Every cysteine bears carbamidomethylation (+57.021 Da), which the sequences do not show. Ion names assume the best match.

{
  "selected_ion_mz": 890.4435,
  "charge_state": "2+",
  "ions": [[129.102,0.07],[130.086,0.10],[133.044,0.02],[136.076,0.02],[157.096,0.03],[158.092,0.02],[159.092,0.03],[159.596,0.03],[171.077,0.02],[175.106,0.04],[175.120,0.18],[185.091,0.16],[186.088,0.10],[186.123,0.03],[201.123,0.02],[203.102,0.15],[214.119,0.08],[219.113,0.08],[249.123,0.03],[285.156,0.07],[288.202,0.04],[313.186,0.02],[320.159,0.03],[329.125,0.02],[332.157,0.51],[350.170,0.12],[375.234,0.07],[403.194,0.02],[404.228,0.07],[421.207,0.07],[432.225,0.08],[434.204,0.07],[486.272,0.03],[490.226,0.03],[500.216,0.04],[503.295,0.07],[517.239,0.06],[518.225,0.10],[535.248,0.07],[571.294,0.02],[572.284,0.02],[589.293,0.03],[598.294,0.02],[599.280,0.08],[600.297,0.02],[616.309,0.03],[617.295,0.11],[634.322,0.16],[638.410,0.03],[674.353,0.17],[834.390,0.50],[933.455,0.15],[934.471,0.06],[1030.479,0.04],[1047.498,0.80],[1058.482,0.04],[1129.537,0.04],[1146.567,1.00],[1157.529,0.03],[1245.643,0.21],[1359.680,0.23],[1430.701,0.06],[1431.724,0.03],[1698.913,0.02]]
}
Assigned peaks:
175.120  y1 +R
288.202  y2 +I
375.234  y3 +S
503.295  y4 +Q
674.353  y6 +GN
834.390  y7 +C
933.455  y8 +V
1047.498  y9 +N
1146.567  y10 +V
1245.643  y11 +V
1359.680  y12 +N
1430.701  y13 +A
203.102  b2 +TT
350.170  b3 +F
421.207  b4 +A
535.248  b5 +N
634.322  b6 +V
158.092  y1-NH3
486.272  y4-NH3
1030.479  y9-NH3
1129.537  y10-NH3
185.091  b2-H2O
332.157  b3-H2O
403.194  b4-H2O
517.239  b5-H2O
518.225  b5-NH3
616.309  b6-H2O
617.295  b6-NH3
175.106  a2
186.088  AN internal
186.123  NV-CO internal
201.123  SI internal
214.119  NV internal
219.113  FA internal
249.123  TF internal
285.156  ANV internal
313.186  NVV internal
320.159  TFA internal
432.225  FANV internal
434.204  TFAN internal
133.044  imm. C(cam)
Rank 1: TTFANVVNVCGNQSIR
How sure: 0.99
Modifications: only the fixed ones | Theoretical neutral mass: 1778.8734 Da | Precursor error: -0.5 ppm | Cleavages seen: 13 of 15 | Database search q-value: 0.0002 | Source protein: Eosinophil cationic protein (RNASE3, P12724) | Protein positions: 73-88 | Neutral mass: 1778.872 Da

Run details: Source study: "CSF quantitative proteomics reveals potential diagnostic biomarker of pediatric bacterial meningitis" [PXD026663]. The analysed material came from Homo sapiens. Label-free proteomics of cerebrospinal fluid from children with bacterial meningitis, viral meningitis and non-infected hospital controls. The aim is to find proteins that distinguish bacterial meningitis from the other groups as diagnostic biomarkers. Sample details: material: cerebrospinal fluid. Enzyme used for proteolysis: trypsin. Instrument | Q Exactive. Note that fragments of known charge are reported as if singly charged.